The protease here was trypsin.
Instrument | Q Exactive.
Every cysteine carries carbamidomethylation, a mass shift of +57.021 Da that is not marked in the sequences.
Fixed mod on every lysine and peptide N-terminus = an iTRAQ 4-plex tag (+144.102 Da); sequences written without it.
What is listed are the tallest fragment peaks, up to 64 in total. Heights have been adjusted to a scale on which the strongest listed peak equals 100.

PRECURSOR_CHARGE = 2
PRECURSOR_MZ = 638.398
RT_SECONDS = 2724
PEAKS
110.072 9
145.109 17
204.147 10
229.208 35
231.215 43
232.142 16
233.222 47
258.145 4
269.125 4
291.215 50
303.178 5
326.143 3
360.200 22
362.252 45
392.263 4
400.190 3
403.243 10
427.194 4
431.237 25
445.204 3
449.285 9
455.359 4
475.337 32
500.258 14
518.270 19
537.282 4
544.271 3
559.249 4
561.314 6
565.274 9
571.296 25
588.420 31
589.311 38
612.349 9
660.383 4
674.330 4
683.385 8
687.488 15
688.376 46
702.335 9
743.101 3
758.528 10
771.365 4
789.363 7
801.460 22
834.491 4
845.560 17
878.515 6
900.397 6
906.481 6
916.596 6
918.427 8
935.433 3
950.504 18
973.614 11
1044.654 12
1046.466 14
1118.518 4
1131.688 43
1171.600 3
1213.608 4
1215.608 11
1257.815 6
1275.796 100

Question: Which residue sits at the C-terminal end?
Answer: Lysine (K).

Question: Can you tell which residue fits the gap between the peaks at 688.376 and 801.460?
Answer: The step is 113.084; leucine or isoleucine (L/I) has residue mass 113.084 and matches it.

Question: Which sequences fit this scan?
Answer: SAGASAVLLAK (0.99)

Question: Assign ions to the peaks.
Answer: y1 = 291.215, y2 = 362.252, y3 = 475.337, y4 = 588.420, y5 = 687.488, y6 = 758.528, y7 = 845.560, y8 = 916.596, y9 = 973.614, y10 = 1044.654, b1 = 232.142, b2 = 303.178, b3 = 360.200, b4 = 431.237, b5 = 518.270, b6 = 589.311, b7 = 688.376, b8 = 801.460, b5-H2O = 500.258, b6-H2O = 571.296, a1 = 204.147, a4 = 403.243, a6 = 561.314, a7 = 660.383, prec = 1275.796, internal SAV = 258.145, cleaved tag = 145.109

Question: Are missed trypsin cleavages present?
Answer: Zero missed sites.

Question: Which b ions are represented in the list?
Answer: b1, b2, b3, b4, b5, b6, b7 and b8.

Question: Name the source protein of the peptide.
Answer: Large ribosomal subunit protein uL2 (rplB, Q5F5T0), residues 157 to 167.